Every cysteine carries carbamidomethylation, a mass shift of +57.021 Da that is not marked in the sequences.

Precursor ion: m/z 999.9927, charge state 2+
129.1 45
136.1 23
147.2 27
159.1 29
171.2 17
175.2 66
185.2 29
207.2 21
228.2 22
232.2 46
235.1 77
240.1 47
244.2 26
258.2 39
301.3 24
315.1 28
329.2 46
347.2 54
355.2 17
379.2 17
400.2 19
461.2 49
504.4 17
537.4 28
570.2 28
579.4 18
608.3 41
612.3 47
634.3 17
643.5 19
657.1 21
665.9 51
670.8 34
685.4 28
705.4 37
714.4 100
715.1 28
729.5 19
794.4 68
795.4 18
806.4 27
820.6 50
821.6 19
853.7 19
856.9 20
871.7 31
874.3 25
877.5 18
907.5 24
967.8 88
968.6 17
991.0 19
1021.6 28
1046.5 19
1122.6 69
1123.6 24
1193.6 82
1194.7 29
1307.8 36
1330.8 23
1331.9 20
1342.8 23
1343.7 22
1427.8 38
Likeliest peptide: ASVAAGDPHATNIWAGTGFR
Conf.: 0.99
Modified residues: none
Formula: C88H131N27O27
Calculated monoisotopic mass: 1997.9708 Da
Precursor error: +0.0 ppm
Bond coverage: 14 of 19
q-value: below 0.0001
Residues whose order the peaks leave open: A1-V3, G6-D7, G16-T17, G18-F19
Annotation: 175.2 -> y1; 240.1 -> b3-H2O; 258.2 -> b3; 301.3 -> a4; 329.2 -> b4; 379.2 -> y3; 400.2 -> b5; 537.4 -> y5; 608.3 -> y6; 665.9 -> y12^2+; 714.4 -> y13^2+; 794.4 -> y7; 795.4 -> y7 isotope; 806.4 -> b9; 871.7 -> y17^2+; 877.5 -> b10; 907.5 -> y8; 991.0 -> precursor-H2O^2+; 1021.6 -> y9; 1122.6 -> y10; 1123.6 -> y10 isotope; 1193.6 -> y11; 1194.7 -> y11 isotope; 1330.8 -> y12; 1331.9 -> y12 isotope; 1427.8 -> y13

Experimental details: The sample under study is from Mycolicibacterium smegmatis. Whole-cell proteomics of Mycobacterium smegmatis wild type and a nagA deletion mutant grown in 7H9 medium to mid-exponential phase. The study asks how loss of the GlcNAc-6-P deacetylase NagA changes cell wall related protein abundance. The sample: material: whole cells; medium: Middlebrook 7H9; time: mid-exponential phase (OD600 0.8); genotype: wild type. Digestion protease: trypsin. Measured on Orbitrap Fusion. Expect fragment mass errors of up to 0.5 m/z.